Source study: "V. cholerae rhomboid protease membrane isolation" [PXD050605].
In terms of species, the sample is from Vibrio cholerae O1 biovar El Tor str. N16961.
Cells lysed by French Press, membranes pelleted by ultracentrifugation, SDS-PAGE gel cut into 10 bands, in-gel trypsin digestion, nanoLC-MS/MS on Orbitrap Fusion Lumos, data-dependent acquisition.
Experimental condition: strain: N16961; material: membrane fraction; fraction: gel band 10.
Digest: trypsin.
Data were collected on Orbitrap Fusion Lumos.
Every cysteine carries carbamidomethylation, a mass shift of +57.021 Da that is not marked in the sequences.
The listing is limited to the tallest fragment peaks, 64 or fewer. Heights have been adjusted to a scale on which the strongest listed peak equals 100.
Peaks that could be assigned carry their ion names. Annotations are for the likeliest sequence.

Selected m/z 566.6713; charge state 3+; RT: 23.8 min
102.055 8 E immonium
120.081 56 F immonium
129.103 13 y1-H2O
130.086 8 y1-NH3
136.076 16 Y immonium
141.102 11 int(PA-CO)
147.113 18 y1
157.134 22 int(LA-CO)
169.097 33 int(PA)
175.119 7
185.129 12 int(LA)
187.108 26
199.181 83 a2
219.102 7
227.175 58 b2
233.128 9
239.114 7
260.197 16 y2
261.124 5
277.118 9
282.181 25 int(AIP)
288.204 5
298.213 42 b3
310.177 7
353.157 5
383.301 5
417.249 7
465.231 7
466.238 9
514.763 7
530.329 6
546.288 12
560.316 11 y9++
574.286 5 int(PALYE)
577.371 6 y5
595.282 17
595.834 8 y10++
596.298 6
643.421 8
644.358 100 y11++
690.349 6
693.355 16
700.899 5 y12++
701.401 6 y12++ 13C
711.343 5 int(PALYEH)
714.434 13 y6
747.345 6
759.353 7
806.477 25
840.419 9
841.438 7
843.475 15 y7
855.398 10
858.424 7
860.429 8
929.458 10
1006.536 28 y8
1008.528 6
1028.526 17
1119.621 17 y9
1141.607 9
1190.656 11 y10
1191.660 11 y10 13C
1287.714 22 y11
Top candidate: LLAIPALYEHFAVLK
Probability correct: 0.99
Modifications: none; Formula: C84H132N18O19; Precursor mass error: +0.3 ppm; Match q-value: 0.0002; Protein: ATP synthase subunit delta (atpH, Q9KNH2); Residues: 86-100